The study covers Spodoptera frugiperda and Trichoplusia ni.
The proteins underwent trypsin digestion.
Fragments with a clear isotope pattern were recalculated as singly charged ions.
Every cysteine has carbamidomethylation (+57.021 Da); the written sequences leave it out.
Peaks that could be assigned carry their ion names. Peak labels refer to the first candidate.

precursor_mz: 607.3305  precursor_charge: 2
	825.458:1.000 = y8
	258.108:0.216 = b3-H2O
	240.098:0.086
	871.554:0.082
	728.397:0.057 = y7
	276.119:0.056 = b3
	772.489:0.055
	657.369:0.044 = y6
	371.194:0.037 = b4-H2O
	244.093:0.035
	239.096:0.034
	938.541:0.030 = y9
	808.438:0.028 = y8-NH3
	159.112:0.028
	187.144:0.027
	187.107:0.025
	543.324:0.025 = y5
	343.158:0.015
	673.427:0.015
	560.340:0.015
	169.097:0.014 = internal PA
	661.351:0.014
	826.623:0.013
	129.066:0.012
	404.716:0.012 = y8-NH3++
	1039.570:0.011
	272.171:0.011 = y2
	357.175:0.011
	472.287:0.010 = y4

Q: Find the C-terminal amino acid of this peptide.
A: Arginine (R)

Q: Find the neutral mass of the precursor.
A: 1212.646 Da, where the mass equals 2 times (m/z − 1.00728).

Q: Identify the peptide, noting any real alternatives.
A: SSTLPANASLPR (confidence 99%)

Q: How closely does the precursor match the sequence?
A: The error is +0.2 ppm relative to the theoretical m/z of 607.3304.

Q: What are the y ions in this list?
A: y2, y4, y5, y6, y7, y8 and y9.